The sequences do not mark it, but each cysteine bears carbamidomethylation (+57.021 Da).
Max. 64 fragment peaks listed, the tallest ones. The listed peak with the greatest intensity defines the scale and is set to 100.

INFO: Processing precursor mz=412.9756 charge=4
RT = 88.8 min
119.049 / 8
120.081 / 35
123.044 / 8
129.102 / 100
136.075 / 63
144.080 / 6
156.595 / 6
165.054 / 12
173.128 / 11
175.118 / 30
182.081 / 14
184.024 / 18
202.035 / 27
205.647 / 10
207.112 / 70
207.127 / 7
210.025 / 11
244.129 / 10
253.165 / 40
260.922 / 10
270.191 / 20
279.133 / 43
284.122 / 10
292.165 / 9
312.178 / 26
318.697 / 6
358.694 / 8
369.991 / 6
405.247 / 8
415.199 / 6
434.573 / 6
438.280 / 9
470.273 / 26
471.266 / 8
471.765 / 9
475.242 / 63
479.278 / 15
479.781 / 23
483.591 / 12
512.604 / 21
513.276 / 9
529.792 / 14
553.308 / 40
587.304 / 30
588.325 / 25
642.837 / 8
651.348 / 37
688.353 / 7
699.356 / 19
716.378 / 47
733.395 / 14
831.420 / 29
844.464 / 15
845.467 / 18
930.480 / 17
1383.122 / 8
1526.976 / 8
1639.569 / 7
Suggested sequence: ISFKDKVDQLYHR - very strong, 99%
Chemical formula: C75H117N21O21
Calculated monoisotopic mass: 1647.8733 Da
Precursor mass error: +0.0 ppm
Precursor neutral mass: 1647.873 Da
Stretches of unproven order: none
Annotated peaks: 475.242 [y3] | 136.075 [imm Y] | 716.378 [y5] | 651.348 [y10++] | 120.081 [imm F] | 587.304 [y9++] | 175.118 [y1] | 831.420 [y6] | 312.178 [y2] | 588.325 [y4] | 512.604 [y12+++] | 699.356 [y5-NH3] | 930.480 [y7] | 529.792 [y8++] | 483.591 [y11+++] | 173.128 [a2] | 244.129 [int. KD] | 358.694 [y5++] | 642.837 [y10-NH3++] | 434.573 [y10+++] | 156.595 [y2++]

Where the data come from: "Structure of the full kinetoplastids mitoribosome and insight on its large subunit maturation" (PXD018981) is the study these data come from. Species in the dataset: Leishmania tarentolae and Trypanosoma cruzi cruzi. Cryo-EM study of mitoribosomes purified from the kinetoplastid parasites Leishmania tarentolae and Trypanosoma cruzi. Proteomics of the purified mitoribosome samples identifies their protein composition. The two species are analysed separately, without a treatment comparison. The peptides come from proteins digested with trypsin. The experiment used Q Exactive as its mass spectrometer.